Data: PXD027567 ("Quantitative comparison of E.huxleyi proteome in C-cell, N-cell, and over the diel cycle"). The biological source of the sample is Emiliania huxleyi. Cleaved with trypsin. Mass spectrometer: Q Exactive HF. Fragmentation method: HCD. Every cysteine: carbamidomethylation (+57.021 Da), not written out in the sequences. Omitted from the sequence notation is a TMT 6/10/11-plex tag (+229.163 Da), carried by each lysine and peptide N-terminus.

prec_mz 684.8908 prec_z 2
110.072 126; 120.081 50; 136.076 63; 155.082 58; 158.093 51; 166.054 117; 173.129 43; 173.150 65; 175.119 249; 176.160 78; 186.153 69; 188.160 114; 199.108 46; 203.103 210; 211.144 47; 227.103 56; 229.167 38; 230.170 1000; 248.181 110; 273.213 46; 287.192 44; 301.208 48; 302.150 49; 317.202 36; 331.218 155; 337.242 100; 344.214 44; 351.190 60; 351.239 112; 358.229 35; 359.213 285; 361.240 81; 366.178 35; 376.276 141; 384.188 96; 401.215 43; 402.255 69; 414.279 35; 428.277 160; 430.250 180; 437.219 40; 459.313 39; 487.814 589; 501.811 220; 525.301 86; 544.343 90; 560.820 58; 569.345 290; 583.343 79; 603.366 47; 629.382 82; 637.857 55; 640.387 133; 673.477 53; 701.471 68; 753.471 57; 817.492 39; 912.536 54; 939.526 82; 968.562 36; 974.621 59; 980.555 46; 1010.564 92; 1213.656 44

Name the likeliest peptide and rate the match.
EAPLLTNPER (prob. 99%)

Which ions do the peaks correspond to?
tag ion at 230.170, b1 at 359.213, y1 at 175.119, b2 at 430.250, a1 at 331.218, b4 at 640.387, y3-NH3 at 384.188, y9 at 1010.564, y8 at 939.526, a2 at 402.255, b5 at 753.471, y1-NH3 at 158.093, y3 at 401.215, b7 at 968.562

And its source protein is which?
Uncharacterized protein (EMIHUDRAFT_364907, R1EY72), residues 38 to 47.

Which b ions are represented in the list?
b1, b2, b4, b5 and b7.